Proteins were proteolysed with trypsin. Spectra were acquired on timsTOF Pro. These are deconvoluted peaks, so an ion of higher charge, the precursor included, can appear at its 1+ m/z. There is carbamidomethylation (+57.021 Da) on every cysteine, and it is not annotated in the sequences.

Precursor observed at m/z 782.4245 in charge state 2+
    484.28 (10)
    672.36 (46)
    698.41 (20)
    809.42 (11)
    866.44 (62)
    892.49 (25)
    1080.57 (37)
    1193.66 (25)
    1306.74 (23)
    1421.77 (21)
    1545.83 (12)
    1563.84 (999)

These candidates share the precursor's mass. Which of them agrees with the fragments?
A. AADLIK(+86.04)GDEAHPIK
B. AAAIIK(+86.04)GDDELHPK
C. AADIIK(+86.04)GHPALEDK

Option C: AADIIK(+86.04)GHPALEDK. Match counts for b and y ions: 8 for A, 1 for B and 10 for C.

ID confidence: 0.90
Assigned peaks: b5 (484.28), y6 (672.36), b6 (698.41), y7 (809.42), y8 (866.44), b8 (892.49), y9 (1080.57), y10 (1193.66), y11 (1306.74), y12 (1421.77), p (1563.84)